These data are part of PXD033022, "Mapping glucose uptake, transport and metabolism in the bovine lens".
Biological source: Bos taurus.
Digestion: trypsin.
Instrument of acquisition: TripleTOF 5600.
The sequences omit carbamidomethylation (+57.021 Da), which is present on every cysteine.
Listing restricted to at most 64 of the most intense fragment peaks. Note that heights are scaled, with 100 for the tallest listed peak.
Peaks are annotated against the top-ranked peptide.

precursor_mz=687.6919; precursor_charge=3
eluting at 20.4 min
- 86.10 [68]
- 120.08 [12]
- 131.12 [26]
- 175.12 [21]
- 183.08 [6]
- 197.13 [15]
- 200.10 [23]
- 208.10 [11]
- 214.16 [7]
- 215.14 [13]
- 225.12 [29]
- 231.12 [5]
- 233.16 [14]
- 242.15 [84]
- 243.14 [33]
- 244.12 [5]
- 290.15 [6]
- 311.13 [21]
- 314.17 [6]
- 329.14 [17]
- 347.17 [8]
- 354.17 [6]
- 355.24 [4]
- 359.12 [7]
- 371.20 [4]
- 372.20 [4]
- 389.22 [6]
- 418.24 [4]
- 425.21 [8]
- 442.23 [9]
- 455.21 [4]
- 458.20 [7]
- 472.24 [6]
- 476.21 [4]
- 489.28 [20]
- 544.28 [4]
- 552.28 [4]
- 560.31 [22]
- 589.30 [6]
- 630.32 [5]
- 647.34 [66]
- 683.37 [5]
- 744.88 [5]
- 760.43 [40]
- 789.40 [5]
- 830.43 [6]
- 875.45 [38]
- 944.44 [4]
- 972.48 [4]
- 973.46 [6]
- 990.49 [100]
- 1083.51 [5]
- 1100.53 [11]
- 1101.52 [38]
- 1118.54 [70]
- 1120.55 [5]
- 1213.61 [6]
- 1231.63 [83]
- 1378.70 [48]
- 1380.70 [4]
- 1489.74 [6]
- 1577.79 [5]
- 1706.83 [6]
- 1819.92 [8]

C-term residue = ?
Arginine [R].

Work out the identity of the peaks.
86.10: imm L/I | 120.08: imm F | 175.12: y1+ | 200.10: internal AQ | 214.16: a2+ | 225.12: b2-NH3+ | 242.15: b2+ | 290.15: y2+ | 311.13: internal EAQ-H2O | 314.17: internal IEA | 329.14: internal EAQ | 347.17: internal AQF | 355.24: b3+ | 359.12: internal QDD | 389.22: internal QFL | 418.24: y3+ | 442.23: internal QIEA | 476.21: internal EAQF | 489.28: y4+ | 560.31: y5+ | 630.32: y6-NH3+ | 647.34: y6+ | 683.37: b6+ | 744.88: y13-H2O++ | 760.43: y7+ | 789.40: y14++ | 830.43: b7+ | 875.45: y8+ | 972.48: y9-H2O+ | 973.46: y9-NH3+ | 990.49: y9+ | 1100.53: y10-H2O+ | 1101.52: y10-NH3+ | 1118.54: y10+ | 1213.61: y11-H2O+ | 1231.63: y11+ | 1378.70: y12+ | 1577.79: y14+ | 1706.83: y15+ | 1819.92: y16+

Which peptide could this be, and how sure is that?
1) LQIEAQFLQDDISAAKDR, high, 99%